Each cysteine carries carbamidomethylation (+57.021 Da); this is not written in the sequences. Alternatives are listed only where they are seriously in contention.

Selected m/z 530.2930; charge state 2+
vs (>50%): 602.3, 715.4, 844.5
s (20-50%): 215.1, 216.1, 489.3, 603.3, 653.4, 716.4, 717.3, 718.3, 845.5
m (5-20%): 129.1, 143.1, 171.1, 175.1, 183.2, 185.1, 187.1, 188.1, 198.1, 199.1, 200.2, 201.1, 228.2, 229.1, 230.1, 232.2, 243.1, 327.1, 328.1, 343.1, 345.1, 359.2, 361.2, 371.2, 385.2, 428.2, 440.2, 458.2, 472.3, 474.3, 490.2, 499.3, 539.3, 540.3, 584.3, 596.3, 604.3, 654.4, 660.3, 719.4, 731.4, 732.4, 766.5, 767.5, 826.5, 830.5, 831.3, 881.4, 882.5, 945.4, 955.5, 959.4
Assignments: 602.3 -> y5, 844.5 -> y7, 715.4 -> y6, 489.3 -> y4, 845.5 -> y7 13C, 603.3 -> y5 13C, 716.4 -> y6 13C, 216.1 -> b2, 175.1 -> y1, 490.2 -> y4 13C, 188.1 -> a2, 328.1 -> b3-17, 345.1 -> b3, 327.1 -> b3-18, 826.5 -> y7-18, 472.3 -> y4-17, 945.4 -> y8, 199.1 -> b2-17, 385.2 -> y3-17, 584.3 -> y5-18, 198.1 -> b2-18, 458.2 -> b4, 440.2 -> b4-18
Proposed sequence: NTELISNLR
Estimated probability: 99%
Precursor mass error: -0.5 ppm
Protein match: Methyl-accepting chemotaxis sensory transducer (Tery_3246, Q10ZG4)
Precursor neutral mass: 1058.571 Da
Residues whose order the peaks leave open: S6-L8

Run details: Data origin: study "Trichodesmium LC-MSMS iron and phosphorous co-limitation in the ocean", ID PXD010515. The origin of the sample is Trichodesmium erythraeum IMS101. Experimental condition: strain: IMS101. The protease here was trypsin. Analysis was carried out on Orbitrap Fusion. Fragments were measured at unit resolution, so match them within 0.5 m/z.